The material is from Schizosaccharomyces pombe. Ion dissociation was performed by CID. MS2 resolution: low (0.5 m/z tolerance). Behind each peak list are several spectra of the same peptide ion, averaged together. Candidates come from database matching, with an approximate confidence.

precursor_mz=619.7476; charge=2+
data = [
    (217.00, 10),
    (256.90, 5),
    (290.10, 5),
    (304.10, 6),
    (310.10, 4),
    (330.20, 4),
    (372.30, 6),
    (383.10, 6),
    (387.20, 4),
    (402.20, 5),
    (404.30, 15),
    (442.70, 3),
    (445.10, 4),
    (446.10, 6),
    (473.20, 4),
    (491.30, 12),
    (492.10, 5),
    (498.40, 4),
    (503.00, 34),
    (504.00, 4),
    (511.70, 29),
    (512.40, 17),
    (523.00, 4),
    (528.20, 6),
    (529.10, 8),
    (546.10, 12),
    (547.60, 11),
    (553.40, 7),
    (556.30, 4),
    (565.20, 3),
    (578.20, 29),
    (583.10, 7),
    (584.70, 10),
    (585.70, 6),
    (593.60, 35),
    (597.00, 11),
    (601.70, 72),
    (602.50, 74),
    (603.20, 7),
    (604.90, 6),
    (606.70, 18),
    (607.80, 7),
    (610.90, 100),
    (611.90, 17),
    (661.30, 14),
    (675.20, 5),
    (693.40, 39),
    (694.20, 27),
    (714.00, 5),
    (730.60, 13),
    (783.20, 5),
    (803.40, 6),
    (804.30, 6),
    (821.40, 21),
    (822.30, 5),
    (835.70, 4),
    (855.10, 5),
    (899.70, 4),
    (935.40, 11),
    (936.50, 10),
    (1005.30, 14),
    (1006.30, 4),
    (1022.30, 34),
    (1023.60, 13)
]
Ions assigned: y2 at 290.10, y3 at 404.30, y4 at 491.30, y5 at 578.20, y6 at 693.40, y7 at 821.40, y8 at 935.40, y9 at 1022.30, y9++ at 511.70, b2 at 217.00, b3 at 304.10, b5 at 546.10, b6 at 661.30, y3-NH3 at 387.20, y4-H2O at 473.20, y7-H2O at 803.40, y9-H2O++ at 503.00, b5-H2O at 528.20, precursor-H2O++ at 610.90, y4 isotope at 492.10, y7 isotope at 822.30
Likeliest peptide: SESNQDSSNDR 0.99
Modifications: none; Elemental formula: C44H71N17O25; Backbone bonds with an ion: 8 of 10; Species: Schizosaccharomyces pombe; Residues the ladder does not order: S1-E2, D10-R11